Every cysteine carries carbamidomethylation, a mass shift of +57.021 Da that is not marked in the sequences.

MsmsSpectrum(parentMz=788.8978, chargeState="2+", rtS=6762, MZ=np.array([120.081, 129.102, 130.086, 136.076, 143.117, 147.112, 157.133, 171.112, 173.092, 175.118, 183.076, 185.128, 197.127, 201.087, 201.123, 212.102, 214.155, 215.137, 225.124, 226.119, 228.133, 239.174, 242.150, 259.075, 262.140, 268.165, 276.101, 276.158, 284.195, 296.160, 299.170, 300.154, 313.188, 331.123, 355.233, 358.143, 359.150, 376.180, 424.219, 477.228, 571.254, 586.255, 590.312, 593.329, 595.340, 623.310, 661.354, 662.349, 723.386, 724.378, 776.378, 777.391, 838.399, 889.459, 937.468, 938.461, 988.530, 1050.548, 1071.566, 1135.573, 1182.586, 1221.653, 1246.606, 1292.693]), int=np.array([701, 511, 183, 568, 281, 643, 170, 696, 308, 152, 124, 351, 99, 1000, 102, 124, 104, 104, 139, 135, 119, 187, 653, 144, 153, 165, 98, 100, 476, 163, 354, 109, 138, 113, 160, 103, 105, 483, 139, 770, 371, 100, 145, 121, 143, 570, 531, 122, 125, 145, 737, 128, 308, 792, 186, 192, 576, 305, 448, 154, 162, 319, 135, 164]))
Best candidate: EAIQM[+15.9949]VLDALTNDK - 99%
PTMs: oxidation on M5
Chemical formula: C66H113N17O25S
Calculated mass: 1575.7814 Da
Mass error: -0.2 ppm
Share of listed intensity explained: 62%
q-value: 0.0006
Measured neutral mass: 1575.781 Da
Order taken from the database: I3-Q4
Interpreted peaks:
y1-H2O	129.102
y1-NH3	130.086
y1	147.112
internal-AI-CO	157.133
a2	173.092
b2-H2O	183.076
internal-AI	185.128
internal-LT-H2O	197.127
b2	201.087
internal-IQ-CO	214.155
internal-LT	215.137
internal-IQ	242.150
y2	262.140
internal-QM[+15.9949]	276.101
b3-H2O	296.160
internal-LDA	300.154
internal-AIQ	313.188
internal-TND	331.123
y3-NH3	359.150
y3	376.180
b4-H2O	424.219
y4	477.228
b5-H2O	571.254
y5	590.312
y11-H2O++	623.310
y6	661.354
y6 isotope	662.349
y13++	724.378
y7	776.378
y7 isotope	777.391
y8	889.459
y9	988.530
y10-CH4SO	1071.566
y10	1135.573
y11-NH3	1246.606

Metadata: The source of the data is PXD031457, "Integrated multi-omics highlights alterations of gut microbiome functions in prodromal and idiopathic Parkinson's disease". Multi-omics study (metagenomics, metatranscriptomics, metabolomics and metaproteomics) of fecal microbiomes from people with Parkinson's disease, people with idiopathic REM sleep behaviour disorder (a prodrome of Parkinson's disease) and healthy controls. These runs are label-free metaproteomics of stool samples, aimed at functional differences of the gut microbiome between the groups. Fecal proteins reduced (DTT), alkylated (iodoacetamide), SP3 bead clean-up, trypsin digestion, two peptide elution fractions; nanoLC on Acclaim PepMap C18 coupled via TriVersa NanoMate to Q Exactive HF, full MS 350-1550 m/z at 120,000 resolution, label-free. Recorded for this sample: organism: human gut metagenome; material: feces. The proteins had been digested by trypsin. Mass spectrometer: Q Exactive HF.